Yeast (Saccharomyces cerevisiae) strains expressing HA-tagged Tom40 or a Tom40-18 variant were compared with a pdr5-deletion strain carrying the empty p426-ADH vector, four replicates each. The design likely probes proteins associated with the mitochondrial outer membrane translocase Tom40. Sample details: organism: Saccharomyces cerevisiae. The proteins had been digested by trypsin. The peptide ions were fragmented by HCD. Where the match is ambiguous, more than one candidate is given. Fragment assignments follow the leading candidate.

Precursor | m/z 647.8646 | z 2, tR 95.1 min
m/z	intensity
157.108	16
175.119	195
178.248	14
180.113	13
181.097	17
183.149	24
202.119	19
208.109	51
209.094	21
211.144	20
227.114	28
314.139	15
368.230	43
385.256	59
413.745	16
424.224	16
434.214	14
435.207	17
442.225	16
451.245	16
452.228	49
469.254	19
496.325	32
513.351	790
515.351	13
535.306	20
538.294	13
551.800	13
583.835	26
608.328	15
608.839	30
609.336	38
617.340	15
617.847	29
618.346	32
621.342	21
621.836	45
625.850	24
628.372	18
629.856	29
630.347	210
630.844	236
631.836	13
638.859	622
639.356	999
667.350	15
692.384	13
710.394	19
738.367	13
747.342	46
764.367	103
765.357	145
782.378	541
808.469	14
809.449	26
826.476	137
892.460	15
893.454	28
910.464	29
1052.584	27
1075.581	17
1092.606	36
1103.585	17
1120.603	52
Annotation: 175.119 = y1 +R, 385.256 = y3 +PL, 513.351 = y4 +K, 628.372 = y5 +D, 826.476 = y7 +PT, 413.745 = y7(2+), 535.306 = y9(2+) +SR, 583.835 = y10(2+) +P, 469.254 = b4, 667.350 = b6 +PT, 782.378 = b7 +D, 910.464 = b8 +K, 1120.603 = b10 +PL, 157.108 = y1-H2O, 368.230 = y3-NH3, 496.325 = y4-NH3, 808.469 = y7-H2O, 809.449 = y7-NH3, 1052.584 = y9-NH3, 208.109 = b2-H2O, 209.094 = b2-NH3, 451.245 = b4-H2O, 452.228 = b4-NH3, 764.367 = b7-H2O, 765.357 = b7-NH3, 892.460 = b8-H2O, 893.454 = b8-NH3, 1103.585 = b10-NH3, 551.800 = b10-H2O(2+), 638.859 = precursor-H2O(2+), 639.356 = precursor-NH3(2+), 183.149 = int PL-CO, 211.144 = int PL, 442.225 = int PTDK
Best hit: QPSRPTDKPLR 0.99
Error: -0.5 ppm | Explained intensity: 80% | Backbone bonds with an ion: 7 of 10 | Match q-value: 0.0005 | Precursor neutral mass: 1293.715 Da